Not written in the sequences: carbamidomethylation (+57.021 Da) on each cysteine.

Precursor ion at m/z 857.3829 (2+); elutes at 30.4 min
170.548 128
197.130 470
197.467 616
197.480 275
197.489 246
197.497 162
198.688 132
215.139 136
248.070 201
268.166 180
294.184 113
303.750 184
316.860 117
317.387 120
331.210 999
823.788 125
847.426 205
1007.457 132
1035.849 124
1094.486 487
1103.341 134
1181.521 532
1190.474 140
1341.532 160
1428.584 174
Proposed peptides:
- LTASCSSCSSNIDGVR (very strong)
Formula: C65H112N22O28S2
Calculated monoisotopic mass: 1712.7458 Da
Cleavages seen: 7 of 15
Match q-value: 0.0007
Protein: Bactericidal permeability-increasing protein (BPI, A0A3Q2KYS2)
Location: 155-170
Organism: Equus caballus
Neutral mass: 1712.751 Da
Stretches of unproven order: L1-T2, S4-C5, S9-D13, G14-R16
Assignments: y3 331.21, y11 1181.52, y10 1094.49, b2-18 197.13, y8 847.43, internal SC 248.07, b3-18 268.17, y13 1428.58, b2 215.14, y9 1007.46

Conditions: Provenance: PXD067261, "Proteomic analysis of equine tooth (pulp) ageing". Organism of origin: Equus caballus. Sample details: material: dental pulp of cheek tooth; extract: guanidine hydrochloride extract. The enzyme used for digestion was trypsin. The mass spectrometer was Q Exactive HF.